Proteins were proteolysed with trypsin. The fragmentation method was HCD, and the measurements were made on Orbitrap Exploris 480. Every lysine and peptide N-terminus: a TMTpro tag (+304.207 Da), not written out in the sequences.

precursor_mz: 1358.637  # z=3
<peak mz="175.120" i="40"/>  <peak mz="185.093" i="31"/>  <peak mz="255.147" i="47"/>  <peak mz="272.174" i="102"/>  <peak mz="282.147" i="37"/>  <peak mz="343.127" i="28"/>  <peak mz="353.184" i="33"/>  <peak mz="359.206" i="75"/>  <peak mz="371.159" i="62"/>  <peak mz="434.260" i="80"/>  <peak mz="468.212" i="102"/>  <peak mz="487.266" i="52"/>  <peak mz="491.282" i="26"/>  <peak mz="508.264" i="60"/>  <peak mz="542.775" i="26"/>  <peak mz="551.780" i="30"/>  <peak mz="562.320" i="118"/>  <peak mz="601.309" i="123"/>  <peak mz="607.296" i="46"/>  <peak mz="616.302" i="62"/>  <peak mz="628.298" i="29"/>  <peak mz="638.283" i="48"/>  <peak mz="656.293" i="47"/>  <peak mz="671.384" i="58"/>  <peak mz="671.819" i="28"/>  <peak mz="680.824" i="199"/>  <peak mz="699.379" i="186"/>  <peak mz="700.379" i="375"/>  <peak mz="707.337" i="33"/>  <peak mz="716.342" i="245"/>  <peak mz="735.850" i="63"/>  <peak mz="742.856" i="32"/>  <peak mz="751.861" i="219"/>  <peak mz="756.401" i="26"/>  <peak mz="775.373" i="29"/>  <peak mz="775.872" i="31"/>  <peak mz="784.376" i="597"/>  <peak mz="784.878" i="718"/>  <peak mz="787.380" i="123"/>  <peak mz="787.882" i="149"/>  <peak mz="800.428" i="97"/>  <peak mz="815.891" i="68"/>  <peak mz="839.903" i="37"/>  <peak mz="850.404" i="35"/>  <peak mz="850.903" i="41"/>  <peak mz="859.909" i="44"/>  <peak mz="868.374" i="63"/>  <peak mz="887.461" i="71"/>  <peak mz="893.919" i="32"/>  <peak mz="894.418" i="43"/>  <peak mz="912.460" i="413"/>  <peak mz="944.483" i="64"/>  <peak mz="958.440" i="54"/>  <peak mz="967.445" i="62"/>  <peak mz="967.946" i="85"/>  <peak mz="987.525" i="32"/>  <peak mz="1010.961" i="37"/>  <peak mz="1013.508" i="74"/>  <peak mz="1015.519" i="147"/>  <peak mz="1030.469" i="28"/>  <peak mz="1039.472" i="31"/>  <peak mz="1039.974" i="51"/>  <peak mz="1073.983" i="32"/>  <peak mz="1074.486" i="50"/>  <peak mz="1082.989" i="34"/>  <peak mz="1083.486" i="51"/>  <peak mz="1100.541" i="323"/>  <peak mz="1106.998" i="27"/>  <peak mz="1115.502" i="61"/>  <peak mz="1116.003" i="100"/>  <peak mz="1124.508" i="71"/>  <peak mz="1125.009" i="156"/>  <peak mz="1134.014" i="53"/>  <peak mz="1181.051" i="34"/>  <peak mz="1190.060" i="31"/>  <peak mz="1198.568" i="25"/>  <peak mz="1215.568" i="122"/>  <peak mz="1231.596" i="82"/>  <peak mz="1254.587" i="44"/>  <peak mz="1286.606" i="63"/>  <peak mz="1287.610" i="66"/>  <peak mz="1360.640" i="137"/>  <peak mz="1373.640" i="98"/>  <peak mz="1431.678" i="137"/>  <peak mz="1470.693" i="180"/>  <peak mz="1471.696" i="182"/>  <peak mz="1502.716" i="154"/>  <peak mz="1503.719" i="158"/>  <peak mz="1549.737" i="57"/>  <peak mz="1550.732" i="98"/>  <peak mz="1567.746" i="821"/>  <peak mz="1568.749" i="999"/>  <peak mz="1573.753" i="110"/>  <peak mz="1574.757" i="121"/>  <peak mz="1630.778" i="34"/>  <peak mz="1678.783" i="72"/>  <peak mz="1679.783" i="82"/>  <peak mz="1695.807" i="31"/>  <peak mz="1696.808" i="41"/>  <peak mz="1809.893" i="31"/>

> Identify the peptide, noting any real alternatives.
{"EGAHTSGASEEAAAGSSESGSTLQPPSADSTPDVNQSPR": "secure, 99%"}

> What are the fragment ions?
1568.749 y15 isotope, 1567.746 y15, 784.878 y15(2+) isotope, 784.376 y15(2+), 912.460 y8, 700.379 y6, 1100.541 y10, 716.342 b12(2+), 751.861 b13(2+), 680.824 b11(2+), 699.379 b4, 1471.696 y14 isotope, 1470.693 y14, 1503.719 b13 isotope, 1125.009 b22-H2O(2+) isotope, 1502.716 b13, 787.882 b14(2+) isotope, 1015.519 b8, 1360.640 b11, 1431.678 b12, 601.309 y5, 787.380 b14(2+), 1215.568 y11, 1574.757 b14 isotope, 562.320 b3, 1573.753 b14, 468.212 PPSAD internal, 272.174 y2, 1550.732 y15-NH3, 1373.640 y13, 800.428 b5, 967.946 b18(2+) isotope, 1231.596 b10, 1679.783 y16-NH3 isotope, 434.260 b1, 359.206 y3, 1013.508 y9, 1678.783 y16-NH3, 1124.508 b22-H2O(2+), 887.461 b6, 815.891 b15(2+), 1287.610 y12 isotope, 944.483 b7, 735.850 y14(2+), 1286.606 y12, 371.159 PSAD internal, 616.302 b10(2+), 967.445 b18(2+), 508.264 b8(2+), 671.384 a4, 1549.737 y15-H2O, 958.440 b18-H2O(2+), 487.266 y4, 1083.486 b21(2+) isotope, 1039.974 b20(2+) isotope, 1074.486 b21-H2O(2+) isotope, 255.147 y2-NH3, 607.296 b10-H2O(2+), 894.418 b17-H2O(2+) isotope, 850.903 b16-H2O(2+) isotope, 1696.808 y16 isotope, 175.120 y1, 282.147 PPS internal, 1010.961 b19(2+), 850.404 b16-H2O(2+), 1082.989 b21(2+), 1181.051 b23-H2O(2+), 1630.778 b15, 353.184 PPSA internal, 707.337 b12-H2O(2+), 1073.983 b21-H2O(2+), 893.919 b17-H2O(2+), 742.856 b13-H2O(2+), 987.525 a8, 185.093 PS internal, 1039.472 b20(2+), 1695.807 y16, 1190.060 b23(2+), 775.872 y15-H2O(2+) isotope, 551.780 b9(2+), 775.373 y15-H2O(2+), 671.819 b11-H2O(2+), 1030.469 b20-H2O(2+), 542.775 b9-H2O(2+), 491.282 b2

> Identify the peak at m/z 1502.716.
The peak at m/z 1502.716 is b13: the first 13 residues (EGAHTSGASEEAA), charge 1+.